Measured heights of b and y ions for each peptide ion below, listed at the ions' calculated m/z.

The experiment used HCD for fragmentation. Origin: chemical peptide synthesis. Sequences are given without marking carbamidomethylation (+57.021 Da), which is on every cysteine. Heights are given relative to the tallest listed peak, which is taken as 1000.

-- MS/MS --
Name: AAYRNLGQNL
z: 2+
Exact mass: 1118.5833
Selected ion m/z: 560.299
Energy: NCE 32
m/z, int, label
132.102, 220, y1
143.081, 220, b2
246.145, 380, y2
306.145, 40, b3
373.701, 40, b7^2
437.730, 120, b8^2
462.246, 160, b4
494.752, 60, b9^2
576.289, 280, b5
689.373, 620, b6
746.394, 800, b7
814.453, 80, y7
874.453, 1000, b8
977.516, 120, y8
988.496, 300, b9

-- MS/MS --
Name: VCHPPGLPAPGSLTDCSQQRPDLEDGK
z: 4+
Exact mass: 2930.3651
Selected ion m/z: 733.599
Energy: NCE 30
m/z, int, label
147.113, 40, y1
204.134, 370, y2
319.161, 120, y3
381.192, 80, b7^2
397.165, 150, b3
429.718, 220, b8^2
448.204, 30, y4
465.238, 130, y8^2
494.218, 30, b4
513.763, 10, b10^2
542.274, 10, b11^2
561.288, 140, y5
585.790, 30, b12^2
636.813, 40, y11^2
642.332, 10, b13^2
648.292, 100, b6
668.309, 1000, y18^3
691.988, 10, y19^3
716.828, 180, y12^2
724.339, 30, y20^3
761.376, 850, b7
773.368, 80, y7
774.341, 170, y13^2
824.865, 410, y14^2
830.385, 60, b16^2
845.743, 10, y24^3
858.429, 30, b8
881.407, 130, y15^2
924.923, 170, y16^2
929.469, 730, y8
937.930, 40, b18^2
953.434, 350, y17^2
1001.959, 690, y18^2
1037.479, 70, y19^2
1057.527, 30, y9
1086.005, 40, y20^2
1272.618, 30, y11
1432.649, 10, y12
1648.723, 10, y14

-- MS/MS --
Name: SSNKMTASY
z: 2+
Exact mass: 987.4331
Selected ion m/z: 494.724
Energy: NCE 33
m/z, int, label
175.071, 120, b2
182.081, 1000, y1
269.113, 480, y2
340.150, 20, y3
417.209, 60, b4
548.250, 110, b5
649.297, 90, b6
700.333, 40, y6
720.334, 150, b7
807.367, 50, b8
814.376, 60, y7

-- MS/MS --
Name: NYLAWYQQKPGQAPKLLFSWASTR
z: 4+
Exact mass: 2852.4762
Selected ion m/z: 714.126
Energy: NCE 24
m/z, int, label
278.114, 314, b2
363.199, 29, y3
391.198, 300, b3
434.236, 43, y4
462.235, 86, b4
553.639, 14, y15^3
596.337, 14, y16^3
620.315, 29, y5
639.023, 29, y17^3
648.314, 43, b5
653.369, 29, y11^2
681.709, 43, y18^3
707.347, 29, y6
736.064, 243, y19^3
781.428, 14, y14^2
798.090, 428, y20^3
821.769, 872, y21^3
829.954, 143, y15^2
854.416, 43, y7
859.464, 1000, y22^3
894.002, 29, y16^2
913.818, 29, y23^3
958.031, 29, y17^2

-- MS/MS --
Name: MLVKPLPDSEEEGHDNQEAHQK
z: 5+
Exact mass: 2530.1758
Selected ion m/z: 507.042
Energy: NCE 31
m/z, int, label
147.113, 324, y1
206.619, 54, y3^2
242.137, 135, y4^2
245.132, 703, b2
275.171, 351, y2
344.200, 108, b3
388.511, 81, y10^3
390.246, 27, b7^2
412.230, 432, y3
483.267, 459, y4
485.223, 108, y8^2
546.564, 54, y14^3
553.752, 216, y9^2
569.348, 81, b5
582.263, 459, y10^2
584.907, 27, y15^3
617.258, 1000, y16^3
646.784, 378, y11^2
654.952, 54, y17^3
682.432, 270, b6
687.303, 81, y18^3
711.306, 567, y12^2
730.002, 189, y19^3
740.369, 81, y6
775.827, 216, y13^2
819.343, 567, y14^2
854.411, 189, y7
876.856, 432, y15^2
925.383, 973, y16^2
969.438, 162, y8
981.925, 81, y17^2
1030.451, 108, y18^2
1106.497, 54, y9
1163.519, 54, y10